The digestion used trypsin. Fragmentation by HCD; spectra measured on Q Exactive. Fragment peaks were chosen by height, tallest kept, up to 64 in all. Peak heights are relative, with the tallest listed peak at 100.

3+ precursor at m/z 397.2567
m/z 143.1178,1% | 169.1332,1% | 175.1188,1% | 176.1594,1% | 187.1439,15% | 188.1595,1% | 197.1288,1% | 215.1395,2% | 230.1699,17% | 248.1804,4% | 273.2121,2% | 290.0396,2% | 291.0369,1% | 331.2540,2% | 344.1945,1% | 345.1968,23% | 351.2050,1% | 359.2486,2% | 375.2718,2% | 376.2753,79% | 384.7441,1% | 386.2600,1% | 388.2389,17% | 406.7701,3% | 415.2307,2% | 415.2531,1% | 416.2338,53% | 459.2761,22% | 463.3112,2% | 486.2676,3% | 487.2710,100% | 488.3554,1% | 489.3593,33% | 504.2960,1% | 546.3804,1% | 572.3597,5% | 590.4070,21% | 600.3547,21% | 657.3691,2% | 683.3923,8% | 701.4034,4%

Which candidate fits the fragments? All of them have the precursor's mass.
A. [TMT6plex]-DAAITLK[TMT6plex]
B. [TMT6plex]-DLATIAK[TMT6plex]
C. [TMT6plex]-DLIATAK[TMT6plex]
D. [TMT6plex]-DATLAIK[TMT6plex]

Which one? A, [TMT6plex]-DAAITLK[TMT6plex]. Ion matches (b and y): 8 for A, 2 for B, 2 for C and 5 for D.

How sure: secure
Assignments: 376.2753 (y1), 489.3593 (y2), 590.4070 (y3), 345.1968 (b1), 416.2338 (b2), 487.2710 (b3), 600.3547 (b4), 701.4034 (b5), 359.2486 (y1-NH3), 683.3923 (b5-H2O), 388.2389 (a2), 459.2761 (a3), 572.3597 (a4), 187.1439 (int IT-CO), 197.1288 (int IT-H2O), 215.1395 (int IT), 230.1699 (whole tag)